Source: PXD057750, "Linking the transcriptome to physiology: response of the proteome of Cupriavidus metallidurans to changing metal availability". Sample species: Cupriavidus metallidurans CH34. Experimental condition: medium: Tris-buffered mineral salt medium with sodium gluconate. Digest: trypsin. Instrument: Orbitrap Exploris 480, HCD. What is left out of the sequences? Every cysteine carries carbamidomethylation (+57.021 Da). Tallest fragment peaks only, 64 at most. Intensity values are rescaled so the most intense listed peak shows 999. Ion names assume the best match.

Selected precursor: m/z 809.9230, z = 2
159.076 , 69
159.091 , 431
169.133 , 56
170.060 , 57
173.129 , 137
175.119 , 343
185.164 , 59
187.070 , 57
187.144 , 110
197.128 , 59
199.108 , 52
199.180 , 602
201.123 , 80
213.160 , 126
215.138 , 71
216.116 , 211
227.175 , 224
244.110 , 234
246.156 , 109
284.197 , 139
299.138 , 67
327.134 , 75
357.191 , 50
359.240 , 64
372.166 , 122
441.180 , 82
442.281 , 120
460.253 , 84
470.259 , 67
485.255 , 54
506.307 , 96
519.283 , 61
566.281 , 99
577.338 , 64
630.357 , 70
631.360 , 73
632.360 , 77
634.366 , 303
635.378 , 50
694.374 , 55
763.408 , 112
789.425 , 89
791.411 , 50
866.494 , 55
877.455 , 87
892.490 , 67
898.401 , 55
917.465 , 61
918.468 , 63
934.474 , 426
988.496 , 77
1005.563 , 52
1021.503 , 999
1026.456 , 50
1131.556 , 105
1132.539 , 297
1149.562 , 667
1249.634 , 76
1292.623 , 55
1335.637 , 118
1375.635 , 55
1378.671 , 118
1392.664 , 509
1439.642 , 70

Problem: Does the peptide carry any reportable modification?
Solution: No.

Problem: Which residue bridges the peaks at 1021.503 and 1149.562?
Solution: Between the peaks lies a gap of 128.059, matching glutamine (Q), for which the residue mass is 128.059.

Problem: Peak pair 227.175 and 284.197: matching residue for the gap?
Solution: Peak-to-peak difference 57.022; matches glycine (G), residue mass 57.021.

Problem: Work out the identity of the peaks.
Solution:
159.076  internal EG-CO
159.091  immonium W
175.119  y1
187.070  internal EG
199.180  a2
227.175  b2
244.110  internal GW
246.156  y2
284.197  b3
357.191  internal IGW
359.240  y3
372.166  internal GWQ
506.307  y4
566.281  y11-H2O^2
634.366  y6
763.408  y7
877.455  y8
934.474  y9
1021.503  y10
1131.556  y11-H2O
1132.539  y11-NH3
1149.562  y11
1335.637  y12
1375.635  y13-NH3
1392.664  y13

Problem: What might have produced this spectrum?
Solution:
#1 LIGWQSGNEGAFLAR	0.99

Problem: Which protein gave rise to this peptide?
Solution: tRNA modification GTPase MnmE (mnmE, Q1LH94), residues 395 to 409.

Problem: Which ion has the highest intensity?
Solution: m/z 1021.503 corresponds to y10, i.e. the last 10 residues (SGNEGAFLAR), charge 1+.